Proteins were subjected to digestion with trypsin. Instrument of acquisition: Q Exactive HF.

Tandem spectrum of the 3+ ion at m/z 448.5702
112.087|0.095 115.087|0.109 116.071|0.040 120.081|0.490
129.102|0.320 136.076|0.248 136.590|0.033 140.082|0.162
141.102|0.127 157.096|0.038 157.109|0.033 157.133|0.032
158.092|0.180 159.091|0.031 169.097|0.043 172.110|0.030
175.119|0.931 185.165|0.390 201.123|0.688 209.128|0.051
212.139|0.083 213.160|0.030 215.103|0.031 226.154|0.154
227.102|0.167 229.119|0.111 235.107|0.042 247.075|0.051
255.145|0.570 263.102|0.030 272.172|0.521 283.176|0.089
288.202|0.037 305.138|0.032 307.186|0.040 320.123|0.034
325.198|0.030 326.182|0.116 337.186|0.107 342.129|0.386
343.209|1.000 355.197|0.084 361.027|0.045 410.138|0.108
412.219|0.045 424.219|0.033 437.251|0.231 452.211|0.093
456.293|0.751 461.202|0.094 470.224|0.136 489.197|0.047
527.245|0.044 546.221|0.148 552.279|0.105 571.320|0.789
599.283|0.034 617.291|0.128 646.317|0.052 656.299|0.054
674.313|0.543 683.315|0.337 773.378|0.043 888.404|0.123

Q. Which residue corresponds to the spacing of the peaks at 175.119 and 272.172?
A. Taking the difference yields 97.053, in agreement with proline (P), residue mass 97.053.

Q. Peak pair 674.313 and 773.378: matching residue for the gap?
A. The peaks are 99.065 apart, matching valine (V) with residue mass 99.068.

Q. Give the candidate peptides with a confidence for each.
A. KPEDFGVDIAPR (secure, 99%)

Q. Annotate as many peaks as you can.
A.
* 112.087 = immonium R-NH3
* 120.081 = immonium F
* 129.102 = int. GV-CO
* 136.590 = y2^2
* 157.096 = int. GV
* 157.109 = y1-H2O
* 158.092 = y1-NH3
* 169.097 = b3-H2O^2
* 172.110 = y3^2
* 175.119 = y1
* 201.123 = int. DI-CO
* 209.128 = b2-NH3
* 215.103 = int. VD
* 226.154 = b2
* 227.102 = b4-NH3^2
* 229.119 = int. DI
* 235.107 = int. DF-CO
* 255.145 = y2-NH3
* 263.102 = int. DF
* 272.172 = y2
* 320.123 = int. DFG
* 325.198 = y3-H2O
* 326.182 = y3-NH3
* 337.186 = b3-H2O
* 342.129 = int. PED
* 343.209 = y3
* 355.197 = b3
* 452.211 = b4-H2O
* 456.293 = y4
* 470.224 = b4
* 489.197 = int. PEDF
* 546.221 = int. PEDFG
* 571.320 = y5
* 599.283 = b5-H2O
* 617.291 = b5
* 646.317 = a6
* 656.299 = b6-H2O
* 674.313 = b6
* 773.378 = b7
* 888.404 = b8